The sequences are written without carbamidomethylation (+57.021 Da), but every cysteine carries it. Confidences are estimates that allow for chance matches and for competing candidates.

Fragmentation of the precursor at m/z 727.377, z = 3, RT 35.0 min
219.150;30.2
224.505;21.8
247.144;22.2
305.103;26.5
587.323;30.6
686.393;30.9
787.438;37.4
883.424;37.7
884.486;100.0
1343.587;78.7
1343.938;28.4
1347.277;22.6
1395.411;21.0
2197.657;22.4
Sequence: VFVEHDGVLEGNPTVNQAVR
ID confidence: high
Chemical formula: C95H150N28O31; Cleavages seen: 6 of 19; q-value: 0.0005; Organism: Sordaria macrospora
Peak annotations:
884.486 y8
883.424 b8
787.438 y7
686.393 y6
587.323 y5
219.150 a2
247.144 b2

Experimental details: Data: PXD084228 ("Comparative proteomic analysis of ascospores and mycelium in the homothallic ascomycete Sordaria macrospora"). Sample species: Sordaria macrospora. Digest: trypsin. The fragmentation method was HCD, and the measurements were made on Q Exactive HF.